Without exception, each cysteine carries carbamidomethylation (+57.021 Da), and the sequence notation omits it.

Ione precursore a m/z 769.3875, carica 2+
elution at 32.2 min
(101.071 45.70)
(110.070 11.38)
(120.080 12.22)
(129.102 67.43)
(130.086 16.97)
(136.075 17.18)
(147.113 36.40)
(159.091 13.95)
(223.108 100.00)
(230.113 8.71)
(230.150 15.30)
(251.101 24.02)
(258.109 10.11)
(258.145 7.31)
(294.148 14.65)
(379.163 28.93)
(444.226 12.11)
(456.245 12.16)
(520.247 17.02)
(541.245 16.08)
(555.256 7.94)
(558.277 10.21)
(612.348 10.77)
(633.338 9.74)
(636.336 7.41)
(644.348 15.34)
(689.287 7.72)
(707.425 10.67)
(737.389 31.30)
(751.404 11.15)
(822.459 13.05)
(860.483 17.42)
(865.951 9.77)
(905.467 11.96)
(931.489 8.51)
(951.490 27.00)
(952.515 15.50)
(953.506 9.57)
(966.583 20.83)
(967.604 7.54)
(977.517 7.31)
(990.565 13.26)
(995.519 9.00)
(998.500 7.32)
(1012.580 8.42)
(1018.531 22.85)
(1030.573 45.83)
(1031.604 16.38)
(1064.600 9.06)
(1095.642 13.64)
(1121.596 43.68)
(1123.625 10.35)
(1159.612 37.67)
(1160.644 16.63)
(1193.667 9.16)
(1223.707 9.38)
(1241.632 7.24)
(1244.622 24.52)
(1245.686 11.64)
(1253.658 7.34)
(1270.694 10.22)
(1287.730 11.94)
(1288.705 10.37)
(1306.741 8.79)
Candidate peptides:
1) SYQEGLARLPEM(ox)K: confident, 99%
Formula: C66H108N18O22S; Matched intensity: 55%; From protein: Protein AAR2 homolog (AAR2, Q9Y312); Protein positions: 187-199; Precursor neutral mass: 1536.760 Da
Peaks accounted for:
101.071 → immonium Q
129.102 → y1-18
130.086 → y1-17
136.075 → immonium Y
147.113 → y1
223.108 → a2
230.150 → y2-64
251.101 → b2
294.148 → y2
379.163 → b3
444.226 → b8-18(2+)
456.245 → y4-64
520.247 → y4
633.338 → y5
644.348 → y11(2+)
737.389 → prec-64(2+)
860.483 → y7
1012.580 → y9-18
1018.531 → b9
1030.573 → y9
1159.612 → y10
1244.622 → b11

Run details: The sample was sourced from Homo sapiens. Digest: trypsin. These are HCD spectra.